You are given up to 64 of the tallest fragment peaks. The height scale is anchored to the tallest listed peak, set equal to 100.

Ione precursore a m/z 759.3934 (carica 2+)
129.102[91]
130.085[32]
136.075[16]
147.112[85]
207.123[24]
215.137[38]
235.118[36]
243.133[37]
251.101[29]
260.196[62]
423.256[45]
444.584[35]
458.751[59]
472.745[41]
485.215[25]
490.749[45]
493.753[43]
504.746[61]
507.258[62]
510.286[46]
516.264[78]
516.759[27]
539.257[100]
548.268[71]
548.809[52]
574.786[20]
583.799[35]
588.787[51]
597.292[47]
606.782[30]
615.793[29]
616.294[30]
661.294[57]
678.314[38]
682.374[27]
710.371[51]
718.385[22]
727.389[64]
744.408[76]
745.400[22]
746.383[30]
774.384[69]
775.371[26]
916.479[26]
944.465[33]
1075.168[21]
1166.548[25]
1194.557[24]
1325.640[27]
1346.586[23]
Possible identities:
1. LEDM(+15.99)RIPHSYLK, secure
Modifications: oxidation on M4 | Chemical formula: C67H108N18O20S | Theoretical neutral mass: 1516.7708 Da | Backbone bonds with an ion: 7 of 11 | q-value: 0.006 | Source protein: Ribulose bisphosphate carboxylase large chain (rbcL, Q9TK52) | Neutral mass: 1516.772 Da
Ion assignments:
129.102[91] (y1-H2O)
130.085[32] (y1-NH3)
136.075[16] (immonium Y)
147.112[85] (y1)
207.123[24] (int(PH-CO))
215.137[38] (a2)
235.118[36] (int(PH))
243.133[37] (b2)
251.101[29] (int(SY))
260.196[62] (y2)
423.256[45] (y3)
444.584[35] (unknown)
458.751[59] (unknown)
472.745[41] (unknown)
485.215[25] (int(PHSY))
490.749[45] (unknown)
493.753[43] (unknown)
504.746[61] (b8++)
507.258[62] (unknown)
510.286[46] (y4)
516.264[78] (unknown)
516.759[27] (unknown)
539.257[100] (b9-H2O++)
548.268[71] (b9++)
548.809[52] (unknown)
574.786[20] (unknown)
583.799[35] (unknown)
588.787[51] (unknown)
597.292[47] (unknown)
606.782[30] (unknown)
615.793[29] (unknown)
616.294[30] (unknown)
661.294[57] (b5)
678.314[38] (unknown)
682.374[27] (unknown)
710.371[51] (unknown)
718.385[22] (unknown)
727.389[64] (y6-NH3)
744.408[76] (y6)
745.400[22] (unknown)
746.383[30] (a6)
774.384[69] (b6)
775.371[26] (unknown)
916.479[26] (unknown)
944.465[33] (unknown)
1075.168[21] (unknown)
1166.548[25] (unknown)
1194.557[24] (unknown)
1325.640[27] (unknown)
1346.586[23] (unknown)

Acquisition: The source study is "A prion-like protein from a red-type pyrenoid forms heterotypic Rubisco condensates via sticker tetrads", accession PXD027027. Origin (species): Phaeodactylum tricornutum CCAP 1055/1. Sample details: strain: CCAP 1055/1; material: cells, soluble lysate fraction; extract: anti-Rubisco co-immunoprecipitation; treatment: DSP crosslinking. The proteins had been digested by trypsin. Acquired on Q Exactive with HCD.